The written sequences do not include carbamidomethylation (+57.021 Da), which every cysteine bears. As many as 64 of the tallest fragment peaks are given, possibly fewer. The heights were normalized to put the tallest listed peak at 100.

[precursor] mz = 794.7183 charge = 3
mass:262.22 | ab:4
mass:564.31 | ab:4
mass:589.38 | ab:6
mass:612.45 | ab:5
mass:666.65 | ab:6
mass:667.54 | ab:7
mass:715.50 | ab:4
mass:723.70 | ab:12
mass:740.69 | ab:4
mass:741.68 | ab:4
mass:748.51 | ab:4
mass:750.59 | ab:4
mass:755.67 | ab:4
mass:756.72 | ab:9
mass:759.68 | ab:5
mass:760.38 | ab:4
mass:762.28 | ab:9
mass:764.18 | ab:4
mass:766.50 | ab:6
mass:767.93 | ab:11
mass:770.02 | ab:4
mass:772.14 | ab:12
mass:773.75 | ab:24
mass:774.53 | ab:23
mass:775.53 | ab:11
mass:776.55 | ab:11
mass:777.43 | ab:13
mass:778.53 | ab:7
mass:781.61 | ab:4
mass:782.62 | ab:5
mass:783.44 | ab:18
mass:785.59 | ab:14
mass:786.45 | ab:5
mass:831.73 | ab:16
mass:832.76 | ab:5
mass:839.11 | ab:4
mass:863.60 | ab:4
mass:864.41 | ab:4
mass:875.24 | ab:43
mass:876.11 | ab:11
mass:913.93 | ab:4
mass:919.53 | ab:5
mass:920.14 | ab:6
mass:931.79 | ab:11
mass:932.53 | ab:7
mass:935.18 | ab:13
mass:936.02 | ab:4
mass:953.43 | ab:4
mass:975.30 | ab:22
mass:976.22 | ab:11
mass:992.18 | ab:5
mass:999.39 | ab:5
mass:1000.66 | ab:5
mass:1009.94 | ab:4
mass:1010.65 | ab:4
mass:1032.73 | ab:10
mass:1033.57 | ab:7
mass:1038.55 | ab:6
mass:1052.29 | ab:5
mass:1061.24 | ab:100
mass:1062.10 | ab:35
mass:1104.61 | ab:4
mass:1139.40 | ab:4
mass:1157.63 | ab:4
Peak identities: {"y4": 564.31, "y11++": 723.70, "y13++": 831.73, "y14++": 875.24, "y15++": 931.79, "y16++": 975.30, "y17++": 1032.73, "y18++": 1061.24, "y19+++": 756.72, "b2": 262.22, "b13++": 748.51, "b19++": 1104.61}
Best match: NM(+15.99)GDSLSSELRECLPIFLER - 99%
Modifications: oxidation on M2 | Calculated monoisotopic mass: 2381.1355 Da | Error: -1.0 ppm | Bond coverage: 11 of 19 | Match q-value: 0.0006 | Observed mass: 2381.133 Da | Stretches of unproven order: S8-E9, L10-C13, L14-I16, F17-E19

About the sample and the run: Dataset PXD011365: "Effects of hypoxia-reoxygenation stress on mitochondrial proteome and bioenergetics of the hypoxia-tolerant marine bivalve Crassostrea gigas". The specimen is from Magallana gigas. Peptides were generated by digestion with trypsin. MS2 resolution: low (0.5 m/z tolerance).